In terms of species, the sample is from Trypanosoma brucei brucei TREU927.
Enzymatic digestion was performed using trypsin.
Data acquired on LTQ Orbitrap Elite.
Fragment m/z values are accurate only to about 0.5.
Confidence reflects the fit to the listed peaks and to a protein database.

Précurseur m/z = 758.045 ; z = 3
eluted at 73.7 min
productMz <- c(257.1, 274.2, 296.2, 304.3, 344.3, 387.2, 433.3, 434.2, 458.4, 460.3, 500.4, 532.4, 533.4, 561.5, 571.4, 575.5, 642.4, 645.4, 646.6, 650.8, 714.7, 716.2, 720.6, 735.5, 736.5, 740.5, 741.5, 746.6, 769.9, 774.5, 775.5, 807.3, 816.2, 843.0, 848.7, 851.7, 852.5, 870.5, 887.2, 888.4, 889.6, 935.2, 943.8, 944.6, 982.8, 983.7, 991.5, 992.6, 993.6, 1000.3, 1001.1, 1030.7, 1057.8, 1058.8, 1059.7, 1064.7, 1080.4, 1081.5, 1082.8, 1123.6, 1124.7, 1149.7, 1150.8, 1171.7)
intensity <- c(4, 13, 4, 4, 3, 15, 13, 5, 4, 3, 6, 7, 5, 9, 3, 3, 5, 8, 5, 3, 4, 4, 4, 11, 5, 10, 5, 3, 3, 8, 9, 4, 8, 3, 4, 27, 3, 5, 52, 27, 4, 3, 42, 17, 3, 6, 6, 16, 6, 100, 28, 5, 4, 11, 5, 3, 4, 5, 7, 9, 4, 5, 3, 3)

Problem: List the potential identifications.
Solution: LC[Carbamidomethyl]LLAAEAHGIMGSLC[Carbamidomethyl]DALEK
How sure: very strong

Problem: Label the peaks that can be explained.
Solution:
* 274.2 = b2
* 387.2 = b3
* 460.3 = y4
* 500.4 = b4
* 571.4 = b5
* 642.4 = b6
* 716.2 = y13^2+
* 735.5 = y6
* 736.5 = y6 isotope
* 816.2 = y15^2+
* 848.7 = y7
* 851.7 = y16^2+
* 887.2 = y17^2+
* 943.8 = y18^2+
* 992.6 = y9
* 993.6 = y9 isotope
* 1000.3 = y19^2+
* 1080.4 = y20^2+
* 1123.6 = y10
* 1124.7 = y10 isotope
* 1149.7 = b11
* 1150.8 = b11 isotope

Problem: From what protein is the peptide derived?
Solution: Uncharacterized protein (Tb03.27C5.550, Q57ZK7), residues 708 to 728.